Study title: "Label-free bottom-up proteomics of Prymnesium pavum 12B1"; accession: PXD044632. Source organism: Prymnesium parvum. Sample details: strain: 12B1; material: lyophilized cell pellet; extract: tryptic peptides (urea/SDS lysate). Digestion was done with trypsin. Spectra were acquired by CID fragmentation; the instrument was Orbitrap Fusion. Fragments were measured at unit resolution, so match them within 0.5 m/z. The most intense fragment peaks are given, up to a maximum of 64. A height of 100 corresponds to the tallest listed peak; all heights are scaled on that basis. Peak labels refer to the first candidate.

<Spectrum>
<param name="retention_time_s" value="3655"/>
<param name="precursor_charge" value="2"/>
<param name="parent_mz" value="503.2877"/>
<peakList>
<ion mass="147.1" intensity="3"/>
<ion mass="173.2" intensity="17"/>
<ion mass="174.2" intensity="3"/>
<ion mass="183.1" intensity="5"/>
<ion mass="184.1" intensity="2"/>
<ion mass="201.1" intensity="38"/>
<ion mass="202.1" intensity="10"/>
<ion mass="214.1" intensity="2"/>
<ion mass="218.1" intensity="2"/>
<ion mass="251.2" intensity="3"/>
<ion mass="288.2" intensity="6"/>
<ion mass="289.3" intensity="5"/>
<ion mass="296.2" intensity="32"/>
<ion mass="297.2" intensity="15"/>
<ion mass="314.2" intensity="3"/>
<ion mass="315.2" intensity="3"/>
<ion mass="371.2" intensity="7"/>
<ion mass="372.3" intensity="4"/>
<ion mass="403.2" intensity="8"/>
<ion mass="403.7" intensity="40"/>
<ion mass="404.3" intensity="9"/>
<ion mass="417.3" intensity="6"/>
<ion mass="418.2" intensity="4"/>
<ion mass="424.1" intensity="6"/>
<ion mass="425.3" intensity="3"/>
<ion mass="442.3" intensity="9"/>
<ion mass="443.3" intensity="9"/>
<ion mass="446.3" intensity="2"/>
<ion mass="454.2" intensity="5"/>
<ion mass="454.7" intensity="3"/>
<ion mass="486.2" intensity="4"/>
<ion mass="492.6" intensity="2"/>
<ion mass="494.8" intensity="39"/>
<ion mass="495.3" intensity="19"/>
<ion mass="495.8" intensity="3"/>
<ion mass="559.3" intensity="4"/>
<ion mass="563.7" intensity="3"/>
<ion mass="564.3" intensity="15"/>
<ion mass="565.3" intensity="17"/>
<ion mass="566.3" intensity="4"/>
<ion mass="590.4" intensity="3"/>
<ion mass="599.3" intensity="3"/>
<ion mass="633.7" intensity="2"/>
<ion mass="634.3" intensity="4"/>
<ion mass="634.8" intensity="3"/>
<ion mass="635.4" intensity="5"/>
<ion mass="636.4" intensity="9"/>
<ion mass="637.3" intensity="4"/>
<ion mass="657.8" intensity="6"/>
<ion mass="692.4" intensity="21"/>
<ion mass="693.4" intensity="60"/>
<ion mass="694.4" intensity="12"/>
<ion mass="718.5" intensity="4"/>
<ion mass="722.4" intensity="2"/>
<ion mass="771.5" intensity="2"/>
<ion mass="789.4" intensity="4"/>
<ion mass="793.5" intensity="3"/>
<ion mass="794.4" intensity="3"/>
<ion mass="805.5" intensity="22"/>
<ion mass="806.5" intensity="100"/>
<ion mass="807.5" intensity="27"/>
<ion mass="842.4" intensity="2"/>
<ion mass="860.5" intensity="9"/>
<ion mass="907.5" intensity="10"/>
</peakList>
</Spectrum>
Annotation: y1 = 147.1; a2 = 173.2; b2-H2O = 183.1; b2 = 201.1; y2 = 218.1; b3-H2O = 296.2; b3 = 314.2; b4 = 371.2; y8++ = 403.7; y4 = 417.3; b5 = 442.3; y5 = 564.3; y6 = 635.4; y7 = 692.4; b8-NH3 = 771.5; y8 = 805.5; b9-NH3 = 842.4
Interpretation: VTLGAFQAAK
Assignment confidence: 99%
Error: -4.6 ppm
Intensity explained: 33%
Backbone bonds with an ion: 7 of 9
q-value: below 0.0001
From protein: ABC transporter domain-containing protein (AB1Y20_005507, A0AB34J6F6)
Organism: Prymnesium parvum
Neutral mass: 1004.561 Da